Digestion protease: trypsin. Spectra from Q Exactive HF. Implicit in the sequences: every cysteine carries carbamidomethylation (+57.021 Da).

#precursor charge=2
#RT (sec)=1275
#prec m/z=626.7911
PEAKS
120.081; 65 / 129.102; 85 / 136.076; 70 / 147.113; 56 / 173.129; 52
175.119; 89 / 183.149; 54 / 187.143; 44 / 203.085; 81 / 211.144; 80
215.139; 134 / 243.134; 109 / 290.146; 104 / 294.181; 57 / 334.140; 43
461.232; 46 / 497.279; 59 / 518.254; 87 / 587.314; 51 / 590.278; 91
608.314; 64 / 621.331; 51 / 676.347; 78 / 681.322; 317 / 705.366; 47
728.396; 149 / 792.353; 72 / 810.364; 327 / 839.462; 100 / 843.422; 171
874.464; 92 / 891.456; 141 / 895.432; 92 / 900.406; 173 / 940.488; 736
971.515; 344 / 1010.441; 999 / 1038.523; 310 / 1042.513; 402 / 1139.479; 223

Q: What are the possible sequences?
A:
- LEAEEYLN(deam)DR | 95%

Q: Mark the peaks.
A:
- imm Y, 136.076
- y_1, 175.119
- a_2, 215.139
- b_2, 243.134
- y_2, 290.146
- y_4, 518.254
- y_5, 681.322
- y_6-H2O, 792.353
- y_6, 810.364
- y_8, 1010.441
- y_9, 1139.479

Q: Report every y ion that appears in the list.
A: y1, y2, y4, y5, y6, y8 and y9.

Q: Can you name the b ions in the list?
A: b2.